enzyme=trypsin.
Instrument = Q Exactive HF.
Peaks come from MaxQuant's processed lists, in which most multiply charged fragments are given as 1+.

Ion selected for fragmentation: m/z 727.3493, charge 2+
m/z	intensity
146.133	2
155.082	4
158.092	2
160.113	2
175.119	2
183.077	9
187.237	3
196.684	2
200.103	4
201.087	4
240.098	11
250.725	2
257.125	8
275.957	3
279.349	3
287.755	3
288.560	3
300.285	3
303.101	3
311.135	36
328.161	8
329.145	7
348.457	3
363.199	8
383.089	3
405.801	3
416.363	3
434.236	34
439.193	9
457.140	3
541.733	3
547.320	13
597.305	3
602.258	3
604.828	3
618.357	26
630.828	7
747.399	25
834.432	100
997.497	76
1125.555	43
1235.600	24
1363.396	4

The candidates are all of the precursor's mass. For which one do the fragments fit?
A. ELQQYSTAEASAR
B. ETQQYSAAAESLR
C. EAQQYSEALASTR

C - EAQQYSEALASTR.

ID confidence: 99%
Peaks accounted for:
mz,ion
834.43,y8
997.50,y9
1125.56,y10
311.14,b3-H2O
434.24,y4
618.36,y6
747.40,y7
1235.60,y11-H2O
547.32,y5
439.19,b4-H2O
183.08,b2-H2O
363.20,y3
328.16,internal AQQ
257.13,internal QQ
329.15,b3
201.09,b2
200.10,internal AQ
602.26,b5-H2O
175.12,y1
158.09,y1-NH3